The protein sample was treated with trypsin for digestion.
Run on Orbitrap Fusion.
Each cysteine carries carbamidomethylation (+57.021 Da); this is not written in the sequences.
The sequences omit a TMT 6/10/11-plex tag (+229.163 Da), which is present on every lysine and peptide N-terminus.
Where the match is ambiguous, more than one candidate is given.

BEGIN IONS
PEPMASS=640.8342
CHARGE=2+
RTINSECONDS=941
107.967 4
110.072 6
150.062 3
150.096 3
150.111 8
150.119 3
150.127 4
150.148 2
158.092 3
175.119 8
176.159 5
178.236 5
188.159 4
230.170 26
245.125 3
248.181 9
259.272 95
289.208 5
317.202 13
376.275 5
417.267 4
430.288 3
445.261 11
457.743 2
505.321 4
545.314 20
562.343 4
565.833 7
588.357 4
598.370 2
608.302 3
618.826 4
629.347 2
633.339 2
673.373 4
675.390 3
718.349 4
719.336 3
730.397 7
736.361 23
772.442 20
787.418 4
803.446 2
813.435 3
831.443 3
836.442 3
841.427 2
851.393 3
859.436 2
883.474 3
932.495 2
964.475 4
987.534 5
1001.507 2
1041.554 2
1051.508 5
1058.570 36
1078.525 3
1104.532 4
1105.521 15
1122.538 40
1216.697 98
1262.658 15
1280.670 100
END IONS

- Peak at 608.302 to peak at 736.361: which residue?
  Peak-to-peak difference 128.059; matches glutamine (Q), residue mass 128.059.

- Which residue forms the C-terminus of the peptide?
  Arginine, symbol R.

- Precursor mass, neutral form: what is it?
  Using (m/z − 1.00728) × 2, the mass is 1279.654 Da.

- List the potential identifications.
  #1 SLDQGTTSSR: 0.99

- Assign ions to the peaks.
  y1+ (175.119); y6+ (608.302); y7+ (736.361); y8+ (851.393); y9+ (964.475); b1+ (317.202); b2+ (430.288); b3+ (545.314); b4+ (673.373); b5+ (730.397); b6+ (831.443); b7+ (932.495); y1-NH3+ (158.092); y2-NH3+ (245.125); y7-H2O+ (718.349); y7-NH3+ (719.336); b6-H2O+ (813.435); b8-H2O+ (1001.507); a1+ (289.208); a6+ (803.446); p+ (1280.670); whole tag (230.170)